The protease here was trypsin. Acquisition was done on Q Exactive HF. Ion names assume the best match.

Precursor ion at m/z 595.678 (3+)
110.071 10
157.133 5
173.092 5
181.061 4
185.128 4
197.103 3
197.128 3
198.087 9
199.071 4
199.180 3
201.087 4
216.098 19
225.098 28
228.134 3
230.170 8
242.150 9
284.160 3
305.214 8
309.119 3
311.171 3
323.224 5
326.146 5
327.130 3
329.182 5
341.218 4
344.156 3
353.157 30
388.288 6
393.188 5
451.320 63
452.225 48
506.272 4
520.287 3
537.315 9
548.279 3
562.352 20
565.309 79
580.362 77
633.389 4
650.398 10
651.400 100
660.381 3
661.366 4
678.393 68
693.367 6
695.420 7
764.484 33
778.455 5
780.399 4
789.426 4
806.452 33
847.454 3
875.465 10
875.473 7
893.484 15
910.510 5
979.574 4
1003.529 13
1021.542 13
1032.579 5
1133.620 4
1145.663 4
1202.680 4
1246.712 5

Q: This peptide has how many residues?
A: Peptide length = 13 residues.

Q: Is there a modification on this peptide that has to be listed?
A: Yes. Mods: a TMTpro tag on K13.

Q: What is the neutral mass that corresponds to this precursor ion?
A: 1784.012 Da [(m/z − 1.00728) × 3].

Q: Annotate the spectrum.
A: y1 +K[TMTpro] 451.32, y2 +E 580.36, y3 +A 651.40, y4 +L 764.48, y6 +SQ 979.57, b2 +SH 225.10, b3 +Q 353.16, b4 +V 452.23, b5 +L 565.31, b6 +L 678.39, b7 +Q 806.45, b8 +S 893.48, b9 +Q 1021.54, y2-H2O 562.35, y3-H2O 633.39, b5-NH3 548.28, b6-H2O 660.38, b6-NH3 661.37, b7-NH3 789.43, b8-H2O 875.47, b9-H2O 1003.53, a2 197.10, a5 537.32, a6 650.40, a7 778.46, internal-LA-CO 157.13, internal-AE-CO 173.09, internal-LA 185.13, internal-QS-H2O 198.09, internal-AE 201.09, internal-QS 216.10, internal-QV 228.13, internal-LQ 242.15, internal-LQS-H2O 311.17, internal-QSQ-H2O 326.15, internal-LQS 329.18, internal-QVL 341.22, internal-QSQ 344.16, Imm-H 110.07, intact tag 305.21

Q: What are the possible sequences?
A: SHQVLLQSQLAEK[TMTpro] (near certain, 99%)

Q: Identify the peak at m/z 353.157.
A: The peak at m/z 353.157 is b3: the first 3 residues (SHQ), charge 1+.

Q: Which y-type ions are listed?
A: y1, y2, y3, y4 and y6.

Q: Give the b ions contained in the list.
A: b2, b3, b4, b5, b6, b7, b8 and b9.